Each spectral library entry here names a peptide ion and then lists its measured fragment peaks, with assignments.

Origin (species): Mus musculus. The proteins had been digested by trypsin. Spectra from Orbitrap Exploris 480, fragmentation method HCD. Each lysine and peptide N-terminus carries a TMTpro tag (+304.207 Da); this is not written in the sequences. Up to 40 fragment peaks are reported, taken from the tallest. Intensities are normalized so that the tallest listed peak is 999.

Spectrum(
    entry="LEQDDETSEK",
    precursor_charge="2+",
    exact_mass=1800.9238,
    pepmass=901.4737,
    ms2=[(138.056,200),(140.406,147),(179.171,160),(199.782,177),(226.560,208),(230.172,449),(233.182,203),(248.196,230),(251.206,202),(275.019,157),(299.709,177),(305.216,374,"intact tag"),(387.756,153),(390.306,244,"a1"),(418.301,615,"b1"),(451.323,495,"y1"),(547.345,383,"b2"),(580.366,201,"y2"),(581.366,227),(614.387,354),(667.399,344,"y3"),(708.878,209),(709.380,253),(756.335,151),(768.448,227,"y4"),(773.413,159,"b4-NH3"),(787.853,183),(790.432,300,"b4"),(897.494,275,"y5"),(905.463,270,"b5"),(1031.190,199),(1034.501,329,"b6"),(1127.544,172,"y7"),(1351.631,244,"b9"),(1503.614,155),(1570.269,185),(1640.809,521),(1641.807,999),(1646.825,439),(1746.112,159)]
)
ID confidence: firm

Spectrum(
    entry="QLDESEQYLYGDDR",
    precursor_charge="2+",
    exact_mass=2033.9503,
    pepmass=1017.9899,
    ms2=[(136.077,171,"imm. Y"),(175.120,779,"y1"),(230.172,209),(233.182,130),(255.147,79),(290.148,999,"y2"),(305.216,240,"intact tag"),(405.281,98,"a1"),(433.276,373,"b1"),(451.323,203),(462.197,90,"y4"),(546.361,88,"b2"),(564.334,88),(625.262,141,"y5"),(661.389,220,"b3"),(739.349,74),(790.433,122,"b4"),(841.422,104),(877.467,93,"b5"),(901.411,75,"y7"),(1006.509,126,"b6"),(1009.981,94),(1011.527,154),(1029.471,102,"y8"),(1030.474,169),(1134.568,115,"b7"),(1135.569,177),(1245.547,111,"y10"),(1246.549,183),(1298.636,144),(1374.589,157,"y11"),(1375.593,482),(1490.619,135),(1603.706,157),(1806.806,74),(1857.813,129),(1863.828,99),(1873.841,77),(1874.838,398),(1879.850,376)]
)
ID confidence: firm

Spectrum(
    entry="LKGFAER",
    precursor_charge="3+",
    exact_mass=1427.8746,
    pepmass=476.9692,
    ms2=[(120.081,200,"imm. F"),(158.093,115,"y1-NH3"),(175.120,999,"y1"),(230.172,213),(305.216,133,"intact tag"),(317.195,121),(418.301,172,"b1"),(454.319,127,"b3 2+"),(513.855,136),(527.852,203,"b4 2+"),(563.371,146,"b5 2+"),(579.292,182,"y5"),(625.869,110),(626.368,111),(633.885,206),(634.381,539),(634.882,710),(636.386,687),(636.887,795),(637.390,872),(1089.591,125),(1090.588,156),(1097.609,147),(1099.614,139),(1101.627,138),(1104.623,339),(1106.617,748),(1108.616,614),(1112.635,143),(1114.639,724),(1116.646,772),(1118.655,723),(1120.651,606),(1134.611,133),(1136.609,104),(1142.632,146),(1144.639,216),(1146.647,99),(1147.654,114),(1149.651,117)]
)
ID confidence: firm

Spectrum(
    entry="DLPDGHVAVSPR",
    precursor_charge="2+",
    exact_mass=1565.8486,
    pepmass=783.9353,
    ms2=[(139.538,79),(175.120,184,"y1"),(204.926,86),(226.559,87),(230.172,99),(255.147,86,"y2-NH3"),(272.174,118,"y2"),(305.216,97,"intact tag"),(319.269,82),(353.406,79),(420.243,524,"b1"),(451.322,105),(470.249,316,"b6 2+"),(491.416,96),(505.787,94),(519.784,248,"b7 2+"),(533.328,124,"b2"),(555.302,136,"b8 2+"),(570.301,119),(643.943,89),(666.329,321),(672.143,77),(710.600,85),(745.411,138,"b4"),(798.653,86),(802.430,89,"b5"),(822.462,999,"y8"),(1034.547,334,"y10"),(1035.536,106),(1147.627,611,"y11"),(1348.235,78),(1350.445,78),(1389.707,112),(1404.726,122),(1405.728,208),(1406.731,398),(1409.739,338),(1411.744,539),(1527.013,86),(1549.967,96)]
)
ID confidence: firm

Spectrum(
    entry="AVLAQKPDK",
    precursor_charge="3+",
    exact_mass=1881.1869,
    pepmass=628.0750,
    ms2=[(199.109,283),(212.104,203),(227.104,373),(230.172,372),(231.099,165),(232.179,181),(233.182,295),(297.194,168),(305.216,787,"intact tag"),(346.163,308),(347.238,396),(376.253,299,"b1"),(388.290,313),(440.217,360),(451.323,427,"y1"),(475.323,329,"b2"),(479.667,227),(480.001,354),(512.690,166),(513.025,241),(548.377,441),(580.378,163),(588.410,332,"b3"),(610.409,185,"b6 2+"),(619.847,183),(634.952,166),(659.446,287,"b4"),(663.404,999,"y3"),(707.410,166),(717.436,303),(719.499,279),(769.033,167),(787.506,203,"b5"),(861.043,487),(861.540,752),(951.507,386),(1059.673,167),(1099.658,211),(1559.934,314),(1561.934,460)]
)
ID confidence: firm